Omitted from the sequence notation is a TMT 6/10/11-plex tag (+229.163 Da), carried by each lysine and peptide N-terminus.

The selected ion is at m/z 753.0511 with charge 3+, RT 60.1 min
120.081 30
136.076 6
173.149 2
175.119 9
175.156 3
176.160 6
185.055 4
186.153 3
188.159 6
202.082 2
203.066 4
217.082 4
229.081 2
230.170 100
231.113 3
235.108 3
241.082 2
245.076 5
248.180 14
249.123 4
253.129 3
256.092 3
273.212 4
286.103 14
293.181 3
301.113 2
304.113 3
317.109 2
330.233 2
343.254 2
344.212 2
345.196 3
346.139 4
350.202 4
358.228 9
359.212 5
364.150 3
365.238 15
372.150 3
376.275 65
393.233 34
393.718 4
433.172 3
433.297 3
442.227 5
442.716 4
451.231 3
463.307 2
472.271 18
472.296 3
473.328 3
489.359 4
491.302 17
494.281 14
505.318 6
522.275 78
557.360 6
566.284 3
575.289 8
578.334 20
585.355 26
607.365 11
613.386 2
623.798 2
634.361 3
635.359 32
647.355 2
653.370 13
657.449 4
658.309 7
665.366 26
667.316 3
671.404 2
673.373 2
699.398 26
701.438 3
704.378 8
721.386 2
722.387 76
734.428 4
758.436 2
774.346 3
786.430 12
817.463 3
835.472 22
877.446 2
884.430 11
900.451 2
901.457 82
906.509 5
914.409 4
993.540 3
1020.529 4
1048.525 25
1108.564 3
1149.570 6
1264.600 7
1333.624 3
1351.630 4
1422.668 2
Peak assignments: y1 (376.275) | y2 (491.302) | y3 (578.334) | y4 (665.366) | y5 (722.387) | y6 (835.472) | y7 (906.509) | y8 (993.540) | y9 (1108.564) | b1 (358.228) | b2 (472.271) | b3 (585.355) | b4 (699.398) | b5 (786.430) | b6 (901.457) | b7 (1048.525) | b8 (1149.570) | b9 (1264.600) | b10 (1351.630) | b11 (1422.668) | y4-H2O (647.355) | y5-H2O (704.378) | y6-H2O (817.463) | b6-NH3 (884.430) | b10-H2O (1333.624) | a1 (330.233) | a3 (557.360) | a4 (671.404) | a5 (758.436) | a7 (1020.529) | internal SD-H2O (185.055) | internal NS (202.082) | internal SD (203.066) | internal TD (217.082) | internal FT-H2O (231.113) | internal FT (249.123) | internal TDS-H2O (286.103) | internal TDS (304.113) | internal NSD (317.109) | internal DFT-H2O (346.139) | internal DFT (364.150) | imm F (120.081) | intact tag (230.170)
Best candidate: QNLNSDFTDSALGSSDK, 99%
Modifications: only the fixed ones
Theoretical neutral mass: 2256.1276 Da
Error: +1.7 ppm
Bonds covered: 16 of 16
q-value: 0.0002
From protein: RE11181p (CG18633, Q8SXK9)
Residues: 45-61
Protein's organism: Drosophila melanogaster
Precursor neutral mass: 2256.131 Da

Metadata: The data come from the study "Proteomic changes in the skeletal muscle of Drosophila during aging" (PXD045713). Sample source (organism): Drosophila melanogaster. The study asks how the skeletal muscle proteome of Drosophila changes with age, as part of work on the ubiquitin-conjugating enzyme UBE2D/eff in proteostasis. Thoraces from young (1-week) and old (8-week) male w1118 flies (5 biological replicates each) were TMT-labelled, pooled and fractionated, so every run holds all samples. The sample: run type: fraction series; strain: w1118; material: thorax (skeletal muscle), male; mixed conditions: age 1 week and 8 weeks; fraction: 9. The proteins had been digested by trypsin. The spectra come from Orbitrap Fusion, and fragmentation was by HCD.